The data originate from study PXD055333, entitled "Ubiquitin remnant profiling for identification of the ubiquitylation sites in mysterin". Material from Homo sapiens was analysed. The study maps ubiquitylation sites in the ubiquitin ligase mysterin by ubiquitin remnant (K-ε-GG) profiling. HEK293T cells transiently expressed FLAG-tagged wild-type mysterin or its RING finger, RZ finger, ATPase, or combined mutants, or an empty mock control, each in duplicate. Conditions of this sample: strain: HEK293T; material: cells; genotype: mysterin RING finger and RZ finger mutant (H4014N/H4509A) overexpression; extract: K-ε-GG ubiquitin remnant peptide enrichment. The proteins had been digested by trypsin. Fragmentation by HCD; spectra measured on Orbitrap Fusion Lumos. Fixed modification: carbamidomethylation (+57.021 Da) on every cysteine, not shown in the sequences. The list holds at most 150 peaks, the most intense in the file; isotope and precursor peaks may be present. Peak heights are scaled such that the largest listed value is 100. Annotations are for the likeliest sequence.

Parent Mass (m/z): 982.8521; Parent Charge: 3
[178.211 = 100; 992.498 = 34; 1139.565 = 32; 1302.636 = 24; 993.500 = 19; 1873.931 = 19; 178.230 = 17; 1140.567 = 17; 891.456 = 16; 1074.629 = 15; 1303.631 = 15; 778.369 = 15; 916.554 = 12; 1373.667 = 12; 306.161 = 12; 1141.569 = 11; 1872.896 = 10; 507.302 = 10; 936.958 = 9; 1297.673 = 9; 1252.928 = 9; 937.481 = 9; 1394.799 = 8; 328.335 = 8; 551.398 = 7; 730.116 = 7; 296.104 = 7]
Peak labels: 306.161 y(2), 778.369 y(6), 891.456 y(7), 936.958 y(16)(2+), 992.498 y(8), 993.500 y(8)+i, 1074.629 b(11), 1139.565 y(9), 1140.567 y(9)+i, 1141.569 y(9)+2i, 1302.636 y(10), 1303.631 y(10)+i, 1373.667 y(11), 1872.896 y(16)
Top candidate: GTPVGLIVSHLPFGPTAYFTLCNVVMR (90%)
Formula: C136H212N34O35S2 | Precursor error: +1.7 ppm | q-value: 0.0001 | Measured neutral mass: 2945.534 Da | Order taken from the database: G1-L11, P12-T16, C22-V25, M26-R27